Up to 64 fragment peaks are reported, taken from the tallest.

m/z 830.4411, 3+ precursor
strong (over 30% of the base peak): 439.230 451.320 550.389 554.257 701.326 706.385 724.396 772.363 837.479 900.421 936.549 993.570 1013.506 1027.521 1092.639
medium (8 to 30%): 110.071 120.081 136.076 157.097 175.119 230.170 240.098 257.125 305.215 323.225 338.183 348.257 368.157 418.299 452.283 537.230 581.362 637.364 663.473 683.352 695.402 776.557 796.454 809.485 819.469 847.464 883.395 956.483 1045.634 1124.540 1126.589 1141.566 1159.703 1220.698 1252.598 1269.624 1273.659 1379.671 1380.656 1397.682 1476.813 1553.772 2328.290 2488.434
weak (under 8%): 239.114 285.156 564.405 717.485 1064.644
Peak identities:
* 175.119 = y(1) +R
* 338.183 = y(2) +Y
* 439.230 = y(3) +T
* 554.257 = y(4) +N(+0.98)
* 701.326 = y(5) +F
* 772.363 = y(6) +A
* 900.421 = y(7) +Q
* 1013.506 = y(8) +L
* 1141.566 = y(9) +Q
* 1269.624 = y(10) +Q
* 1397.682 = y(11) +Q
* 1553.772 = y(13) +GV
* 452.283 = b(1) +(+304.21)-F
* 637.364 = b(3) +AN
* 724.396 = b(4) +S
* 837.479 = b(5) +L
* 936.549 = b(6) +V
* 993.570 = b(7) +G
* 1092.639 = b(8) +V
* 1220.698 = b(9) +Q
* 1476.813 = b(11) +QQ
* 537.230 = y(4)-NH3
* 883.395 = y(7)-NH3
* 1124.540 = y(9)-NH3
* 1252.598 = y(10)-NH3
* 1379.671 = y(11)-H2O
* 1380.656 = y(11)-NH3
* 706.385 = b(4)-H2O
* 819.469 = b(5)-H2O
* 809.485 = a(5)
* 1064.644 = a(8)
* 157.097 = internal VG
* 257.125 = internal QQ
* 285.156 = internal GVQ
* 120.081 = imm. F
* 136.076 = imm. Y
* 305.215 = whole tag
Matches:
  (+304.21)-FANSLVGVQQQLQAFN(+0.98)TYR, probability 99%
PTMs: a TMTpro tag on the N-terminus and deamidation on N16; Precursor error: -0.8 ppm; Matched intensity: 71%; Bonds covered: 17 of 18; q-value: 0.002; Species: Rattus norvegicus; Neutral mass: 2488.301 Da

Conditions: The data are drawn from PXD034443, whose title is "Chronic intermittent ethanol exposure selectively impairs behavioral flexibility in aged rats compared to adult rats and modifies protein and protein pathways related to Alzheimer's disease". Organism(s): Rattus norvegicus. The sample: material: hippocampus; time: aged (70 weeks old at start); tmt mix: ethanol gavage and water gavage rats; fraction: 13. Enzyme used for proteolysis: trypsin. Mass spectrometer used: Q Exactive HF.